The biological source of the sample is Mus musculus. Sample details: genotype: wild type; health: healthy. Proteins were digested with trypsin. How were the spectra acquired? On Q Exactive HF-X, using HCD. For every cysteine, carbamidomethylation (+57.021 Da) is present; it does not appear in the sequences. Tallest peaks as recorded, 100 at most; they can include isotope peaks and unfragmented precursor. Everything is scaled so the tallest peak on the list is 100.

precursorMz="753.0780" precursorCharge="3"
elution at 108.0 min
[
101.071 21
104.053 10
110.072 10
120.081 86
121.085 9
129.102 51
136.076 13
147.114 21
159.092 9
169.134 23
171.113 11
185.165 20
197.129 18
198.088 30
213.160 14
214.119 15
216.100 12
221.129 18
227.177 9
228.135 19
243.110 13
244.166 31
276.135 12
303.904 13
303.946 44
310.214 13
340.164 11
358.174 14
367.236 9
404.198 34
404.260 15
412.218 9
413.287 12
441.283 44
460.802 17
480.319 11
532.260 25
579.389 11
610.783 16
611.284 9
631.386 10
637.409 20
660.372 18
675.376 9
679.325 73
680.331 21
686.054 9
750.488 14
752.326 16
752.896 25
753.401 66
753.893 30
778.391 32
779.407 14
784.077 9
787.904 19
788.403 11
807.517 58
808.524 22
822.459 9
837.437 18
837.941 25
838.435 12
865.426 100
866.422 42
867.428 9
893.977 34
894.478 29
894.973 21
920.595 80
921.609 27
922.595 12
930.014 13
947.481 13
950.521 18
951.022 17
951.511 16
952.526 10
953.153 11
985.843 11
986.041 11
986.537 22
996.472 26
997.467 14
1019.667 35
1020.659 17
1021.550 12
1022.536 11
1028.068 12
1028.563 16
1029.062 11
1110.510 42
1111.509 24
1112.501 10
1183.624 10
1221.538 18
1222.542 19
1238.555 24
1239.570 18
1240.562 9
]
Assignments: imm Q 101.071 | imm M 104.053 | imm F 120.081 | imm F M+1 121.085 | y1-H2O 129.102 | y1 147.114 | internal VP-CO 169.134 | internal LG 171.113 | internal VL-CO 185.165 | internal VP 197.129 | internal VL 213.160 | internal VN 214.119 | internal VQ 228.135 | internal QN 243.110 | y2 244.166 | internal FQ 276.135 | internal PVL 310.214 | y5^2 340.164 | b7-NH3^2 367.236 | y3 404.198 | b8^2 404.260 | a4 413.287 | b4 441.283 | b9^2 460.802 | internal PVLGL 480.319 | y4 532.260 | internal PVLGLV 579.389 | y10-H2O^2 610.783 | y10-H2O^2 M+1 611.284 | b12^2 631.386 | b6 637.409 | y5 679.325 | y5 M+1 680.331 | b7 750.488 | y6 778.391 | b8 807.517 | b8 M+1 808.524 | y7 865.426 | y7 M+1 866.422 | y7 M+2 867.428 | b9 920.595 | y8 996.472 | y8 M+1 997.467 | b10 1019.667 | y9 1110.510 | y9 M+1 1111.509 | y10-NH3 1221.538 | y10-NH3 M+1 1222.542 | y10 1238.555
Proposed sequence: KVNVPVLGLVQNMSVFQCPK
ID confidence: 99%
Mods: only the fixed ones | Elemental formula: C101H169N27O27S2 | Calculated mass: 2256.2123 Da | Matched intensity: 60% | Cleavages seen: 15 of 19 | Protein match: Iron-sulfur cluster transfer protein NUBPL (Nubpl, Q9CWD8) | Protein's organism: Mus musculus | Precursor neutral mass: 2256.212 Da